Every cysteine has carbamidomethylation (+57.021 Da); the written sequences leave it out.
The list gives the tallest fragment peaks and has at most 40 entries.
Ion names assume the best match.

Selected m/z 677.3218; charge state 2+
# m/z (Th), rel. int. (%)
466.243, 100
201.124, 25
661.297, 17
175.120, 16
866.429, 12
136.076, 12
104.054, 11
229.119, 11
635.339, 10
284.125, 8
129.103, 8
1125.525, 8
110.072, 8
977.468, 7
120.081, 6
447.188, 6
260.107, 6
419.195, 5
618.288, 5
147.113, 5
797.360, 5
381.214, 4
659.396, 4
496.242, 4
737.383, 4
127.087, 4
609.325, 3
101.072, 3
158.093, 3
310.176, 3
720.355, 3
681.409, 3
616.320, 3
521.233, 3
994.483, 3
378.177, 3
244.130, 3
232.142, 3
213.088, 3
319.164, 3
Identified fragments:
147.113 y1
310.176 y2
381.214 y3
496.242 y4
609.325 y5
737.383 y6
866.429 y7
994.483 y8
1125.525 y9
229.119 b2
129.103 y1-H2O
720.355 y6-NH3
977.468 y8-NH3
201.124 a2
101.072 immonium Q
104.054 immonium M
136.076 immonium Y
Likeliest peptide: DIMQEQLDAYK (prob. 99%)
Error: +0.6 ppm | Cleavages seen: 9 of 10 | Observed mass: 1352.629 Da | Order not fixed by the main ion series: D1-I2

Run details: The sample derives from Enterobacter cloacae. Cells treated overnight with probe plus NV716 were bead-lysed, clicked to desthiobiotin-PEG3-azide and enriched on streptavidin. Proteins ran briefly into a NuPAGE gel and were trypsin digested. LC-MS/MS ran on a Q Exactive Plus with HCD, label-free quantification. The proteins underwent trypsin digestion. Acquired on Q Exactive Plus. Processing: isotope clusters collapsed and converted to charge 1; other peaks left as measured.